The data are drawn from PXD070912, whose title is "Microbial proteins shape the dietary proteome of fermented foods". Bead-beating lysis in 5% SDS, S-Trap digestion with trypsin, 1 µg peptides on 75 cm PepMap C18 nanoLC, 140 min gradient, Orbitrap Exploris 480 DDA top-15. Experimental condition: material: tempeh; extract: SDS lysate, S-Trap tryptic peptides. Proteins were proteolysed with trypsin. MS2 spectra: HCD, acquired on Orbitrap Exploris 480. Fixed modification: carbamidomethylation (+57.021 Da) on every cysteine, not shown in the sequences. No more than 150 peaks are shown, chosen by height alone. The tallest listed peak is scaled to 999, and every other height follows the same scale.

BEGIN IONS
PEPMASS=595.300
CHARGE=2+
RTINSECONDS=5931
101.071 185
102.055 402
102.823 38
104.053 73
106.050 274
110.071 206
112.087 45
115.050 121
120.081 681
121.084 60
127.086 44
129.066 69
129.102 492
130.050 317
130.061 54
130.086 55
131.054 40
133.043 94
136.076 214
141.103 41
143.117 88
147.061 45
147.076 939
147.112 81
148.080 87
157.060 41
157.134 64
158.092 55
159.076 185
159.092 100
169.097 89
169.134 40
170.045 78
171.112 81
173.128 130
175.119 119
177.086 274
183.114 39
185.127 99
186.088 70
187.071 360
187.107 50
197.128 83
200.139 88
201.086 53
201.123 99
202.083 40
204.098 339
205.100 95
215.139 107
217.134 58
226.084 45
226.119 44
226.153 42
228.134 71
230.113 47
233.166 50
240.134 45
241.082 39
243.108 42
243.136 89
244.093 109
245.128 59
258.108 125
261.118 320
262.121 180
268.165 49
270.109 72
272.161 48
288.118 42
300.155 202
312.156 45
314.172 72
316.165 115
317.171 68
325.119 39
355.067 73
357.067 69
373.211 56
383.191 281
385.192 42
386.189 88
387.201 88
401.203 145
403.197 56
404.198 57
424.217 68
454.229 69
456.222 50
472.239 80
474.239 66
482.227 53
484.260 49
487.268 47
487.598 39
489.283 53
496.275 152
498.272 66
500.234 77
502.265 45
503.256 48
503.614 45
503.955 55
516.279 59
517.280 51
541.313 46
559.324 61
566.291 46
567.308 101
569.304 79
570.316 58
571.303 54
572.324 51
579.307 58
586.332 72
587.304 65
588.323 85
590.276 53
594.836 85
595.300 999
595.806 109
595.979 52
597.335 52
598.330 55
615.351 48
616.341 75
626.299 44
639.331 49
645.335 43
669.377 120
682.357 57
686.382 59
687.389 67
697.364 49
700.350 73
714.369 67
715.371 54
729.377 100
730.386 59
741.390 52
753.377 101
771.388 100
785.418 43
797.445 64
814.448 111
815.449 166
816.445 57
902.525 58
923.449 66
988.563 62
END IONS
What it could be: {"DAITIGEALEAS": 0.99}
Modifications: none
Theoretical neutral mass: 1188.5874 Da
Bond coverage: 8 of 11
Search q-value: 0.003
Neutral mass: 1188.585 Da
Cleavage: one end was not made by the enzyme
Annotated peaks: 595.300 -> precursor 2+ | 102.055 -> Imm-E | 187.071 -> b2 | 383.191 -> b4-H2O | 106.050 -> y1 | 177.086 -> y2 | 300.155 -> b3 | 159.076 -> a2 | 496.275 -> b5-H2O | 401.203 -> b4 | 595.806 -> precursor 2+ isotope | 753.377 -> b8-H2O | 771.388 -> b8 | 472.239 -> y5-H2O | 700.350 -> b7 | 373.211 -> a4 | 571.303 -> b6 | 272.161 -> a3 | 288.118 -> y3-H2O